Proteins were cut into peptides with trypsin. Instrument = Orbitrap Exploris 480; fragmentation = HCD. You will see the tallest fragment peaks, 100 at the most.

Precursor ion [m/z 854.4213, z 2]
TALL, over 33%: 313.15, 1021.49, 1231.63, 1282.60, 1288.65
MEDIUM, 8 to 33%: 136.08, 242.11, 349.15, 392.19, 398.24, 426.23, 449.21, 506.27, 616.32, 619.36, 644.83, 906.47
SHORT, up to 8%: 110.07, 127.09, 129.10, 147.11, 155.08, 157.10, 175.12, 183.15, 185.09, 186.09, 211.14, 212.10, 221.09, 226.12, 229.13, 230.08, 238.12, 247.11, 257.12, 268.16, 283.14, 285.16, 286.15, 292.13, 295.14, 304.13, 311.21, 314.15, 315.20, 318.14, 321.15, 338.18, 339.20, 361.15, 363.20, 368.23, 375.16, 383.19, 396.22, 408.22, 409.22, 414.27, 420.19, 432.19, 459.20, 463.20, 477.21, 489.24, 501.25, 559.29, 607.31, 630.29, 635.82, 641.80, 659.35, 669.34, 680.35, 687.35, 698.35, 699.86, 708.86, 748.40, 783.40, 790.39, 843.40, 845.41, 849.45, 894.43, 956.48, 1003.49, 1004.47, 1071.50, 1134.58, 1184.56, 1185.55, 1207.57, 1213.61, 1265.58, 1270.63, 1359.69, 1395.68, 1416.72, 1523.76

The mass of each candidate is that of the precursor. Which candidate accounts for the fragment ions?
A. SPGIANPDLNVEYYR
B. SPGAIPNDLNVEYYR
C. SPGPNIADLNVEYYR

Answer: B (SPGAIPNDLNVEYYR).

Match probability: 99%
Labelled peaks:
- Imm-Y, 136.08
- a2, 157.10
- y1, 175.12
- b2, 185.09
- int. PGA, 226.12
- b3, 242.11
- a4, 285.16
- b4-18, 295.14
- b4, 313.15
- y2-17, 321.15
- y2, 338.18
- int. PGAI, 339.20
- int. AIPN, 396.22
- a5, 398.24
- b5-18, 408.22
- b5, 426.23
- y3, 501.25
- y4, 630.29
- y10^2, 641.80
- y11^2, 698.35
- y6, 843.40
- p-18^2, 845.41
- y7, 956.48
- y8, 1071.50
- y9, 1185.55
- y10-17, 1265.58
- y10, 1282.60
- y11, 1395.68
- y13, 1523.76